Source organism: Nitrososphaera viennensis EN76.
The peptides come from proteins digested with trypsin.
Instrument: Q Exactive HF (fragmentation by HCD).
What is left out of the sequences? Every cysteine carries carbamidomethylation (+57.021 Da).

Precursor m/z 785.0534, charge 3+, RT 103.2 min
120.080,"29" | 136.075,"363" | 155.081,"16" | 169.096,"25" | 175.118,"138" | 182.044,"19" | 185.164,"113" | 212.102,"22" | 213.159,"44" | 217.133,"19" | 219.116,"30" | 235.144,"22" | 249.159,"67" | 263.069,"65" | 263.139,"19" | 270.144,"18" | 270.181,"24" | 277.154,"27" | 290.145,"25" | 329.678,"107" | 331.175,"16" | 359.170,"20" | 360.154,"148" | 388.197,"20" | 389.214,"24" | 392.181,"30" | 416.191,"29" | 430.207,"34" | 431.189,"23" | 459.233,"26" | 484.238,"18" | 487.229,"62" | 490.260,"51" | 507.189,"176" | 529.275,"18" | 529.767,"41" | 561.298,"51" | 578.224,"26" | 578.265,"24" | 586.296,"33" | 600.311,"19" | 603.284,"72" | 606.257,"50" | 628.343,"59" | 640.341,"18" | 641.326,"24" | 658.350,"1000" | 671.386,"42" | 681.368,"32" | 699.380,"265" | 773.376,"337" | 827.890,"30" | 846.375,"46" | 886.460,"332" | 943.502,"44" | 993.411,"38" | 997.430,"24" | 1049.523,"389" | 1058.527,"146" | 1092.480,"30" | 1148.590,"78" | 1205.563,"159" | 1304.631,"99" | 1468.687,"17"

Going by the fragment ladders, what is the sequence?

Precursor m/z = 785.0534, charge = 3+, neutral mass = 2352.138 Da.

y ladder, read from the C-terminal end, beginning with water plus a proton (19.018):
y1 175.118: +156.100 = R
y2 290.145: +115.027 = D
y3 389.214: +99.069 = V
y4 490.260: +101.046 = T
y5 561.298: +71.038 = A
y6 658.350: +97.052 = P
y7 773.376: +115.026 = D
y8 886.460: +113.084 = L/I
y9 1049.523: +163.063 = Y
y10 1148.590: +99.067 = V
Subtracting the last y ion from MH+: 1204.56 = a gap of unknown composition

b-ion series, N-terminus onward, starting at 1.007 (a proton):
b2 213.159: +212.152 = a gap that could be L/I + V
b3 270.181: +57.022 = G
b? 628.343: +358.162 = a gap of unknown composition
b? 699.380: +71.037 = A
b? 943.502: +244.122 = a gap that could be F + P, or L/I + M
b? 1058.527: +115.025 = D
b? 1205.563: +147.036 = M(+15.99)
b? 1304.631: +99.068 = V

These singly charged ions give only part of the sequence: <212.152>G<358.162>A<244.122>DM(+15.99)VYLDPATVDR. L is written for L/I.

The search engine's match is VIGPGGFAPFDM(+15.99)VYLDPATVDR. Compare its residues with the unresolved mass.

212.152: VI, 212.152 by calculation
358.162: PGGF, 358.164 by calculation
244.122: PF, 244.121 by calculation
The peptide's calculated mass is 2352.146 Da.

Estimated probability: 99%
Identified fragments:
* 658.35 = y6+
* 1049.52 = y9+
* 136.08 = imm. Y
* 773.38 = y7+
* 886.46 = y8+
* 699.38 = b8+
* 507.19 = int. PFDM(+15.99)
* 1205.56 = b12+
* 360.15 = int. PFD
* 1058.53 = b11+
* 175.12 = y1+
* 185.16 = a2+
* 329.68 = y6++
* 1304.63 = b13+
* 1148.59 = y10+
* 249.16 = int. YL-CO
* 263.07 = int. DM(+15.99)
* 628.34 = b7+
* 490.26 = y4+
* 561.30 = y5+
* 606.26 = int. PFDM(+15.99)V
* 943.50 = b10+
* 213.16 = b2+
* 671.39 = a8+
* 430.21 = int. PGGFA
* 681.37 = b8-H2O+
* 392.18 = int. YLD
* 827.89 = y14++
* 120.08 = imm. F
* 277.15 = int. YL
* 169.10 = int. AP
* 290.15 = y2+
* 270.18 = b3+
* 389.21 = y3+
* 641.33 = y6-NH3+
* 431.19 = int. APFD
* 212.10 = int. GPG
* 235.14 = int. VY-CO
* 359.17 = int. PGGF
* 263.14 = int. VY
* 640.34 = y6-H2O+
* 270.14 = int. PAT
* 484.24 = int. PATVD
* 155.08 = int. GP